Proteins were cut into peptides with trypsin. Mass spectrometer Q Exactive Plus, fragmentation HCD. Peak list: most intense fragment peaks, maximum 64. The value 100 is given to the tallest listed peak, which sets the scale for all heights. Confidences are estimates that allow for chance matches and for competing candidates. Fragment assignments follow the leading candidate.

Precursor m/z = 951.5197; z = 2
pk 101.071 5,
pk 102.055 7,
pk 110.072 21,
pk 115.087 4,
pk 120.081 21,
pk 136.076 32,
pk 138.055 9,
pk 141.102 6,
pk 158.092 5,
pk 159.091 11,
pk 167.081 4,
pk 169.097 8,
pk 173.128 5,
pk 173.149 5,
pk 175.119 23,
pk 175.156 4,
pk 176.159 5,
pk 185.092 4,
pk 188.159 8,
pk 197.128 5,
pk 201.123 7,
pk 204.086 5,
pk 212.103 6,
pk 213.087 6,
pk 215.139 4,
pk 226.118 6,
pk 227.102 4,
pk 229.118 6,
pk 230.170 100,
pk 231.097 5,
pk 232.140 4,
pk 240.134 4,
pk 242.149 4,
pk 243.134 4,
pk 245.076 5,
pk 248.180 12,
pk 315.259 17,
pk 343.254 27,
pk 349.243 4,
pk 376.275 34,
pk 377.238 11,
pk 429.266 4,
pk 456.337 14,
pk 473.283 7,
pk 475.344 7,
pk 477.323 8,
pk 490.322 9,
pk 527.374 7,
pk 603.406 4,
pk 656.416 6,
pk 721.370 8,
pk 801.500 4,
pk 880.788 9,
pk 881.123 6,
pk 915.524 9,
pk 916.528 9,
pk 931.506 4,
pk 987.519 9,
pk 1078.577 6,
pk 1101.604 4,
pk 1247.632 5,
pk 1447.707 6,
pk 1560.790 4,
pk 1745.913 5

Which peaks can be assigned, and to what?
175.12 -> y1, 232.14 -> y2, 473.28 -> y4, 915.52 -> y8, 343.25 -> b1, 456.34 -> b2, 527.37 -> b3, 656.42 -> b4, 987.52 -> b7, 158.09 -> y1-NH3, 315.26 -> a1, 101.07 -> imm(Q), 102.06 -> imm(E), 230.17 -> whole tag, 916.53 -> y8 M+1

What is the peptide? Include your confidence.
[TMT6plex]-LLAESEDLVTELQGR
Probability correct: 0.99
Could also be: none found

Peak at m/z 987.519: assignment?
Assignment for m/z 987.519: b7, i.e. the first 7 residues (LLAESED), charge 1+.

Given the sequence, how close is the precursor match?
The m/z should be 951.5227 in theory, so the error is -3.2 ppm.

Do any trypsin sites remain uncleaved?
No, none.